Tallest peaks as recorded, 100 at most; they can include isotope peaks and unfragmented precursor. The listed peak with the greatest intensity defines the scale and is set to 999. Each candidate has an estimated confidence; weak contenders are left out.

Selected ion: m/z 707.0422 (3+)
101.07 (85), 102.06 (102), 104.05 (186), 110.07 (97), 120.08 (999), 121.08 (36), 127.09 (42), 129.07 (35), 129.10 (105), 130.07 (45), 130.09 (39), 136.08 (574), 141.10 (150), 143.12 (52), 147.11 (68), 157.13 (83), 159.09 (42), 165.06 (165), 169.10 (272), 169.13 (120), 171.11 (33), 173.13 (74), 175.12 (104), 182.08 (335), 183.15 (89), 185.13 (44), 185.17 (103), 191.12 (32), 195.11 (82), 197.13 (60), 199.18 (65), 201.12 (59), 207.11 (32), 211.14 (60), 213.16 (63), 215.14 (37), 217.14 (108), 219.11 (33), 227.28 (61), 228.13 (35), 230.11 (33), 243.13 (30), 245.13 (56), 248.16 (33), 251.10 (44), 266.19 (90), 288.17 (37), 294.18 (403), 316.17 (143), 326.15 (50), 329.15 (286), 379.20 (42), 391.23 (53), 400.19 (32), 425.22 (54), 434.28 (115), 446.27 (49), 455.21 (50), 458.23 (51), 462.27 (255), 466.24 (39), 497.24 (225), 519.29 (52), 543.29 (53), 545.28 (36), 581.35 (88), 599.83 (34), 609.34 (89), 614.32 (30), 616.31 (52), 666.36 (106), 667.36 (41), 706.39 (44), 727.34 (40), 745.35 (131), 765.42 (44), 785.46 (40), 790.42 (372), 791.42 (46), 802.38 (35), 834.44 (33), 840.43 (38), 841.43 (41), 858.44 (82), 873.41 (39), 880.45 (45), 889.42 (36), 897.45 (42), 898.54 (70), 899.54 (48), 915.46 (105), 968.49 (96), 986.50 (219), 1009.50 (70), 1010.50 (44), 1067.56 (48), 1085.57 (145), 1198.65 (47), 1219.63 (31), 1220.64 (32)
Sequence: LMTQAAEIGAVIMPPVPAFY
Estimated confidence: leaning
Lower-ranked matches: LMTQAAELGAVIMPPVPAFY, doubtful
Mass alone cannot separate the I and L versions.
Measured neutral mass: 2118.105 Da
Annotation under the best match: y1+ (182.08), y2+ (329.15), y3+ (400.19), y4+ (497.24), y7+ (790.42), b2+ (245.13), b5+ (545.28), b6+ (616.31), b7+ (745.35), b8+ (858.44), b9+ (915.46), b10+ (986.50), b11+ (1085.57), b12+ (1198.65), b8-H2O+ (840.43), b9-H2O+ (897.45), b10-H2O+ (968.49), b11-H2O+ (1067.56), a2+ (217.14), internal GA (129.07), internal PA-CO (141.10), internal IG-CO (143.12), internal PA (169.10), internal PV-CO (169.13), internal IG (171.11), internal VI-CO (185.17), internal AF-CO (191.12), internal PP (195.11), internal PV (197.13), internal VI (213.16), internal EI-CO (215.14), internal AF (219.11), internal GAV (228.13), internal TQ (230.11), internal EI (243.13), internal PPV (294.18), internal PAF (316.17), internal MPP (326.15), internal PPVP (391.23), internal MPPV (425.22), internal PPVPA (462.27), internal PPVPAF (609.34), imm. Q (101.07), imm. E (102.06), imm. M (104.05), imm. F (120.08), imm. Y (136.08), imm. F isotope (121.08), y7+ isotope (791.42), b8-H2O+ isotope (841.43)

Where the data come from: The proteins had been digested by trypsin. Dissociation method: HCD.